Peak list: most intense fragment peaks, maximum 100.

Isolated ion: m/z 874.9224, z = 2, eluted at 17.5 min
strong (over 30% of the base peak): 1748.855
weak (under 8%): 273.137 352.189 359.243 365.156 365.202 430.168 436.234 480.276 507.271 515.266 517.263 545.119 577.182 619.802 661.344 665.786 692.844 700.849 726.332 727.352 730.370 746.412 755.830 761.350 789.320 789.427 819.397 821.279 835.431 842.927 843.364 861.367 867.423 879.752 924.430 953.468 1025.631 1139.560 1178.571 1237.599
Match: VQHAAM(+15.99)AAQVHDDIAR
Confidence in the match: 90%
PTMs: oxidation on M6; Molecular formula: C72H117N25O24S; Calculated monoisotopic mass: 1747.8424 Da; Precursor error: -6.9 ppm; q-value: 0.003; From protein: Type I secretion protein CdzA, transmembrane ATPase/peptidase (cdzA, A0A0H3C646); Residues: 605-620; Order not shown by the fragments: V1-Q2, M6-A8, V10-D13, I14-R16
Assigned peaks:
359.243  y3
365.202  b3
436.234  b4
507.271  b5
661.344  b7-CH4SO
692.844  y13^2
761.350  y14^2
924.430  b9
953.468  y8
1748.855  p

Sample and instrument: The biological source of the sample is Caulobacter vibrioides NA1000. Sample conditions: strain: NA1000; material: whole cells. The protease used was trypsin. Instrument: timsTOF Pro.